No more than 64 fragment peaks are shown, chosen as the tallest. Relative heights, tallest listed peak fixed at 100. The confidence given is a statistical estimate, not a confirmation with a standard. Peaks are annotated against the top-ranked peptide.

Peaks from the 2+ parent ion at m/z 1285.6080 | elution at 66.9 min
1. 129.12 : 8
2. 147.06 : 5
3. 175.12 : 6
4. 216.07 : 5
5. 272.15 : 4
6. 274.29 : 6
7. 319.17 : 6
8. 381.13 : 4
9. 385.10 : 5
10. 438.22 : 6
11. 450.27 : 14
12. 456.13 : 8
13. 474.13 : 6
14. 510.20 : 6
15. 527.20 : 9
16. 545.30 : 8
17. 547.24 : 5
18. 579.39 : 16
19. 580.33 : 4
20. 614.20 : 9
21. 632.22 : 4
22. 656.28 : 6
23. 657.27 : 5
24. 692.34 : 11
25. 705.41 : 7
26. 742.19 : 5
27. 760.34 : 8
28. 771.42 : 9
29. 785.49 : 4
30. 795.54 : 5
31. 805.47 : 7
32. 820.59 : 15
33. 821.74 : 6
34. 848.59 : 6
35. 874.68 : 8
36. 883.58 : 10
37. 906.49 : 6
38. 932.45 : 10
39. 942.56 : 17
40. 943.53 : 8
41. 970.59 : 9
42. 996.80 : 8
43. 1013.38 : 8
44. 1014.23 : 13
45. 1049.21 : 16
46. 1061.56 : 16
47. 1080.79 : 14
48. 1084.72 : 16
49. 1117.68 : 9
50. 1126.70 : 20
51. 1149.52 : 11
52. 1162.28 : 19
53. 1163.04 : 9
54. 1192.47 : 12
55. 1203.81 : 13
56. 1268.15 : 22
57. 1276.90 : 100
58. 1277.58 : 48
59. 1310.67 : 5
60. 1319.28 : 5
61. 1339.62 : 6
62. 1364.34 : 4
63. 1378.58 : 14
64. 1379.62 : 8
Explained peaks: y1 (147.06), y3 (319.17), y4 (450.27), y5 (579.39), y6 (692.34), y7 (805.47), y8 (942.56), y12 (1378.58), y19^2+ (1049.21), y20^2+ (1084.72), y21^2+ (1149.52), b3 (274.29), b5 (474.13), b6 (545.30), b7 (632.22), b8 (760.34), b10 (932.45), b12 (1192.47), b13 (1339.62), b17^2+ (883.58), b19^2+ (996.80), b22^2+ (1162.28), y1-18 (129.12), b4-18 (385.10), b5-18 (456.13), b6-18 (527.20), b7-18 (614.20), b8-18 (742.19), b11-18 (1061.56), b21^2+ or y10-18 (1126.70), precursor-18^2+ (1276.90), precursor-17^2+ (1277.58), y5 isotope (580.33), y8 isotope (943.53), y12 isotope (1379.62)
Best match: EGSEAASKGDFLFSSDHLIEMATK [very high]
Elemental formula: C111H172N28O40S | Theoretical neutral mass: 2569.2006 Da | Mass error: +0.3 ppm | Intensity explained: 68% | Backbone bonds with an ion: 17 of 23 | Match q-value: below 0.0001 | Protein match: Unconventional myosin-Ib (Myo1b, P46735) | Species: Mus musculus | Observed mass: 2569.201 Da

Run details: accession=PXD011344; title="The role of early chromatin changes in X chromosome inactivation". Derived from Mus musculus. Recorded for this sample: strain: TX1072 female embryonic stem cell line or derived clone; material: embryonic stem cell nuclear extract; extract: anti-FLAG immunoprecipitation, on-bead digest. Peptides were produced with trypsin as the protease. Fragmentation was carried out by HCD, with Orbitrap Fusion as the instrument. Fragment tolerance: 0.5 m/z.